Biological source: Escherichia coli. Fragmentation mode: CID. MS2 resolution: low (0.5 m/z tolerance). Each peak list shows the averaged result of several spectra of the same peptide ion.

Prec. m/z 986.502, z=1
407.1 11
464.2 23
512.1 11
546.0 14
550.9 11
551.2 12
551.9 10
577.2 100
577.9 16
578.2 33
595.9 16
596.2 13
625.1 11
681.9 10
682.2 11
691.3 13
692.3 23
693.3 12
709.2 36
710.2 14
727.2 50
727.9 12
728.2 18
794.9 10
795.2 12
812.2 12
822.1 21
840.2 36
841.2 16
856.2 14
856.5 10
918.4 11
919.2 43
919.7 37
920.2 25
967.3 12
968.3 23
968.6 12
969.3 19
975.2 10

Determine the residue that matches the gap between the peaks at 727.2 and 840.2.
The gap is 113.0, which matches leucine or isoleucine (L/I), residue mass 113.1.

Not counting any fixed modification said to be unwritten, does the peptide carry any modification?
No modifications to list.

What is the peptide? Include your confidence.
MYDLGFIK (confidence 0.99)

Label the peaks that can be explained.
y(3)	407.1
y(4)	464.2
y(5)	577.2
y(6)	692.3
b(6)	727.2
b(7)	840.2
b(6)-18	709.2
y(6) 13C	693.3
b(6)-18 13C	710.2
b(7) 13C	841.2